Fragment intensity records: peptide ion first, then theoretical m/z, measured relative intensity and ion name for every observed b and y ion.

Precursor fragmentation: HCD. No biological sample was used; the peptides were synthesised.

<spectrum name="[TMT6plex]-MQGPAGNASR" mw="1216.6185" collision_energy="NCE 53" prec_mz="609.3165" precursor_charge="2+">
<msms>
<p mz="175.119" intensity="72" ann="y1"/>
<p mz="262.151" intensity="10" ann="y2"/>
<p mz="361.211" intensity="65" ann="b1"/>
<p mz="447.231" intensity="4" ann="y4"/>
<p mz="489.269" intensity="47" ann="b2"/>
<p mz="504.252" intensity="8" ann="y5"/>
<p mz="546.291" intensity="100" ann="b3"/>
<p mz="575.290" intensity="5" ann="y6"/>
<p mz="643.344" intensity="4" ann="b4"/>
<p mz="672.342" intensity="6" ann="y7"/>
<p mz="714.381" intensity="10" ann="b5"/>
<p mz="729.364" intensity="9" ann="y8"/>
<p mz="771.402" intensity="10" ann="b6"/>
<p mz="857.422" intensity="5" ann="y9"/>
<p mz="885.445" intensity="4" ann="b7"/>
</msms>
</spectrum>

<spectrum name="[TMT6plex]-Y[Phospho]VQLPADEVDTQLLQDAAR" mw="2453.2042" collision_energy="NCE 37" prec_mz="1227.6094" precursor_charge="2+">
<msms>
<p mz="175.119" intensity="19" ann="y1"/>
<p mz="246.156" intensity="3" ann="y2"/>
<p mz="317.193" intensity="56" ann="y3"/>
<p mz="432.220" intensity="8" ann="y4"/>
<p mz="473.200" intensity="50" ann="b1"/>
<p mz="560.279" intensity="9" ann="y5"/>
<p mz="572.268" intensity="33" ann="b2"/>
<p mz="673.363" intensity="10" ann="y6"/>
<p mz="700.327" intensity="100" ann="b3"/>
<p mz="786.447" intensity="11" ann="y7"/>
<p mz="813.411" intensity="70" ann="b4"/>
<p mz="910.464" intensity="2" ann="b5"/>
<p mz="914.505" intensity="5" ann="y8"/>
<p mz="981.501" intensity="5" ann="b6"/>
<p mz="1015.553" intensity="52" ann="y9"/>
<p mz="1096.528" intensity="12" ann="b7"/>
<p mz="1130.580" intensity="6" ann="y10"/>
<p mz="1225.570" intensity="4" ann="b8"/>
<p mz="1229.648" intensity="9" ann="y11"/>
<p mz="1324.639" intensity="3" ann="b9"/>
<p mz="1358.691" intensity="25" ann="y12"/>
<p mz="1439.666" intensity="8" ann="b10"/>
<p mz="1473.718" intensity="7" ann="y13"/>
<p mz="1544.755" intensity="5" ann="y14"/>
<p mz="1641.808" intensity="51" ann="y15"/>
<p mz="1754.892" intensity="8" ann="y16"/>
<p mz="1882.950" intensity="3" ann="y17"/>
<p mz="1982.019" intensity="4" ann="y18"/>
</msms>
</spectrum>

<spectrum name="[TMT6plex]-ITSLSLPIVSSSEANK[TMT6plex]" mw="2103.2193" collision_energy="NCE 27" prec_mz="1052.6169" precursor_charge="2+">
<msms>
<p mz="343.254" intensity="32" ann="b1"/>
<p mz="376.276" intensity="15" ann="y1"/>
<p mz="444.302" intensity="11" ann="b2"/>
<p mz="490.319" intensity="10" ann="y2"/>
<p mz="531.334" intensity="15" ann="b3"/>
<p mz="561.356" intensity="14" ann="y3"/>
<p mz="630.854" intensity="2" ann="y10++"/>
<p mz="644.418" intensity="35" ann="b4"/>
<p mz="690.398" intensity="4" ann="y4"/>
<p mz="731.450" intensity="40" ann="b5"/>
<p mz="777.430" intensity="7" ann="y5"/>
<p mz="844.534" intensity="100" ann="b6"/>
<p mz="864.462" intensity="10" ann="y6"/>
<p mz="941.587" intensity="2" ann="b7"/>
<p mz="951.494" intensity="27" ann="y7"/>
<p mz="1050.563" intensity="15" ann="y8"/>
<p mz="1054.671" intensity="12" ann="b8"/>
<p mz="1153.739" intensity="12" ann="b9"/>
<p mz="1163.647" intensity="3" ann="y9"/>
<p mz="1240.771" intensity="3" ann="b10"/>
<p mz="1260.700" intensity="87" ann="y10"/>
<p mz="1327.803" intensity="1" ann="b11"/>
<p mz="1373.784" intensity="8" ann="y11"/>
<p mz="1460.816" intensity="11" ann="y12"/>
<p mz="1543.878" intensity="2" ann="b13"/>
<p mz="1573.900" intensity="2" ann="y13"/>
<p mz="1614.915" intensity="1" ann="b14"/>
<p mz="1660.932" intensity="2" ann="y14"/>
<p mz="1761.980" intensity="4" ann="y15"/>
</msms>
</spectrum>

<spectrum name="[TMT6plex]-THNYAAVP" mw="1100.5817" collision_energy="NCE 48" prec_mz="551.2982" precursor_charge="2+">
<msms>
<p mz="116.071" intensity="47" ann="y1"/>
<p mz="215.139" intensity="5" ann="y2"/>
<p mz="331.218" intensity="21" ann="b1"/>
<p mz="373.195" intensity="42" ann="b4++"/>
<p mz="408.714" intensity="9" ann="b5++"/>
<p mz="468.277" intensity="100" ann="b2"/>
<p mz="582.320" intensity="56" ann="b3"/>
<p mz="745.383" intensity="16" ann="b4"/>
<p mz="816.420" intensity="9" ann="b5"/>
</msms>
</spectrum>

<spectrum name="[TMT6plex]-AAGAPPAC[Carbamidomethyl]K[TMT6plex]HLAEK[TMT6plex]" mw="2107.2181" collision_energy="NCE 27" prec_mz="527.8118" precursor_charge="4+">
<msms>
<p mz="345.223" intensity="4" ann="y4++"/>
<p mz="376.276" intensity="11" ann="y1"/>
<p mz="413.753" intensity="7" ann="y5++"/>
<p mz="429.266" intensity="6" ann="b3"/>
<p mz="473.936" intensity="87" ann="b10+++"/>
<p mz="500.303" intensity="52" ann="b4"/>
<p mz="505.318" intensity="31" ann="y2"/>
<p mz="511.631" intensity="100" ann="b11+++"/>
<p mz="535.310" intensity="29" ann="b12+++"/>
<p mz="536.981" intensity="37" ann="y10+++"/>
<p mz="576.355" intensity="76" ann="y3"/>
<p mz="578.324" intensity="8" ann="b13+++"/>
<p mz="592.382" intensity="6" ann="y6++"/>
<p mz="603.347" intensity="6" ann="y13+++"/>
<p mz="641.871" intensity="24" ann="b9++"/>
<p mz="672.397" intensity="13" ann="y7++"/>
<p mz="689.440" intensity="16" ann="y4"/>
<p mz="707.916" intensity="8" ann="y8++"/>
<p mz="710.400" intensity="15" ann="b10++"/>
<p mz="756.442" intensity="34" ann="y9++"/>
<p mz="804.968" intensity="4" ann="y10++"/>
<p mz="826.498" intensity="3" ann="y5"/>
</msms>
</spectrum>

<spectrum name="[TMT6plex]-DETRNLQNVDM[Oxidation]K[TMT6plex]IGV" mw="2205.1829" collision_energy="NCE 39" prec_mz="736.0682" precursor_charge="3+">
<msms>
<p mz="118.086" intensity="5" ann="y1"/>
<p mz="175.108" intensity="6" ann="y2"/>
<p mz="288.192" intensity="3" ann="y3"/>
<p mz="345.197" intensity="96" ann="b1"/>
<p mz="366.198" intensity="31" ann="b4++"/>
<p mz="423.219" intensity="20" ann="b5++"/>
<p mz="474.240" intensity="57" ann="b2"/>
<p mz="479.761" intensity="8" ann="b6++"/>
<p mz="543.791" intensity="29" ann="b7++"/>
<p mz="575.287" intensity="28" ann="b3"/>
<p mz="600.812" intensity="46" ann="b8++"/>
<p mz="645.450" intensity="23" ann="y4"/>
<p mz="650.346" intensity="14" ann="b9++"/>
<p mz="707.860" intensity="100" ann="b10++"/>
<p mz="731.389" intensity="12" ann="b4"/>
<p mz="845.431" intensity="6" ann="b5"/>
<p mz="958.516" intensity="7" ann="b6"/>
<p mz="1086.574" intensity="4" ann="b7"/>
<p mz="1200.617" intensity="9" ann="b8"/>
<p mz="1299.685" intensity="4" ann="b9"/>
<p mz="1414.712" intensity="15" ann="b10"/>
</msms>
</spectrum>

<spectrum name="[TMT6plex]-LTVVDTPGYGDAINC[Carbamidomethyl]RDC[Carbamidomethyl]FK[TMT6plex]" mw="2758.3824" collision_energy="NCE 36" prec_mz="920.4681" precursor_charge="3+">
<msms>
<p mz="343.254" intensity="53" ann="b1"/>
<p mz="376.276" intensity="46" ann="y1"/>
<p mz="444.302" intensity="43" ann="b2"/>
<p mz="523.344" intensity="8" ann="y2"/>
<p mz="543.370" intensity="38" ann="b3"/>
<p mz="642.439" intensity="24" ann="b4"/>
<p mz="683.375" intensity="21" ann="y3"/>
<p mz="706.852" intensity="100" ann="y9++"/>
<p mz="757.466" intensity="80" ann="b5"/>
<p mz="792.877" intensity="7" ann="y11++"/>
<p mz="858.513" intensity="34" ann="b6"/>
<p mz="902.919" intensity="9" ann="y13++"/>
<p mz="951.445" intensity="38" ann="y14++"/>
<p mz="1001.969" intensity="53" ann="y15++"/>
<p mz="1012.588" intensity="7" ann="b8"/>
<p mz="1059.483" intensity="14" ann="y16++"/>
<p mz="1109.017" intensity="16" ann="y17++"/>
<p mz="1209.075" intensity="17" ann="y19++"/>
<p mz="1228.576" intensity="6" ann="y7"/>
<p mz="1347.699" intensity="15" ann="b11"/>
</msms>
</spectrum>

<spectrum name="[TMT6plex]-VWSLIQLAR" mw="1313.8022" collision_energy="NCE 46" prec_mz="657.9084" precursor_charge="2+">
<msms>
<p mz="175.119" intensity="100" ann="y1"/>
<p mz="246.156" intensity="16" ann="y2"/>
<p mz="329.239" intensity="72" ann="b1"/>
<p mz="359.240" intensity="11" ann="y3"/>
<p mz="487.299" intensity="14" ann="y4"/>
<p mz="515.318" intensity="32" ann="b2"/>
<p mz="600.383" intensity="10" ann="y5"/>
<p mz="602.350" intensity="93" ann="b3"/>
<p mz="713.467" intensity="7" ann="y6"/>
<p mz="715.434" intensity="75" ann="b4"/>
<p mz="800.499" intensity="18" ann="y7"/>
<p mz="828.518" intensity="24" ann="b5"/>
<p mz="956.577" intensity="8" ann="b6"/>
<p mz="986.578" intensity="18" ann="y8"/>
</msms>
</spectrum>

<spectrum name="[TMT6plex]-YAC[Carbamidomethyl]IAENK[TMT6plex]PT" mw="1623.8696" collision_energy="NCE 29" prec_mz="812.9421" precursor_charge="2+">
<msms>
<p mz="217.118" intensity="4" ann="y2"/>
<p mz="393.234" intensity="20" ann="b1"/>
<p mz="464.271" intensity="14" ann="b2"/>
<p mz="574.376" intensity="5" ann="y3"/>
<p mz="624.301" intensity="13" ann="b3"/>
<p mz="688.419" intensity="12" ann="y4"/>
<p mz="704.887" intensity="100" ann="b8++"/>
<p mz="737.385" intensity="13" ann="b4"/>
<p mz="753.413" intensity="10" ann="b9++"/>
<p mz="808.422" intensity="9" ann="b5"/>
<p mz="817.462" intensity="10" ann="y5"/>
<p mz="888.499" intensity="16" ann="y6"/>
<p mz="937.465" intensity="13" ann="b6"/>
<p mz="1001.583" intensity="6" ann="y7"/>
<p mz="1051.508" intensity="6" ann="b7"/>
<p mz="1161.614" intensity="10" ann="y8"/>
<p mz="1232.651" intensity="12" ann="y9"/>
<p mz="1408.766" intensity="2" ann="b8"/>
</msms>
</spectrum>

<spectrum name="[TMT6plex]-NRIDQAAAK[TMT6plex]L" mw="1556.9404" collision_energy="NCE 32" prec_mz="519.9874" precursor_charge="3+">
<msms>
<p mz="250.661" intensity="4" ann="b2++"/>
<p mz="364.716" intensity="100" ann="b4++"/>
<p mz="428.746" intensity="6" ann="b5++"/>
<p mz="464.264" intensity="5" ann="b6++"/>
<p mz="489.360" intensity="7" ann="y2"/>
<p mz="499.783" intensity="6" ann="b7++"/>
<p mz="535.301" intensity="3" ann="b8++"/>
<p mz="560.397" intensity="11" ann="y3"/>
<p mz="631.434" intensity="8" ann="y4"/>
<p mz="728.425" intensity="2" ann="b4"/>
<p mz="830.530" intensity="16" ann="y6"/>
</msms>
</spectrum>

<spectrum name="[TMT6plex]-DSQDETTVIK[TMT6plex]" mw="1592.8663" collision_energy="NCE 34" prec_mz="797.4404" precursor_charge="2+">
<msms>
<p mz="345.197" intensity="50" ann="b1"/>
<p mz="376.276" intensity="100" ann="y1"/>
<p mz="432.229" intensity="18" ann="b2"/>
<p mz="489.360" intensity="57" ann="y2"/>
<p mz="560.288" intensity="17" ann="b3"/>
<p mz="588.428" intensity="20" ann="y3"/>
<p mz="675.315" intensity="80" ann="b4"/>
<p mz="689.476" intensity="19" ann="y4"/>
<p mz="790.524" intensity="25" ann="y5"/>
<p mz="804.357" intensity="29" ann="b5"/>
<p mz="905.405" intensity="14" ann="b6"/>
<p mz="919.566" intensity="34" ann="y6"/>
<p mz="1006.453" intensity="22" ann="b7"/>
<p mz="1034.593" intensity="11" ann="y7"/>
<p mz="1105.521" intensity="24" ann="b8"/>
<p mz="1162.652" intensity="4" ann="y8"/>
<p mz="1218.605" intensity="19" ann="b9"/>
<p mz="1249.684" intensity="12" ann="y9"/>
</msms>
</spectrum>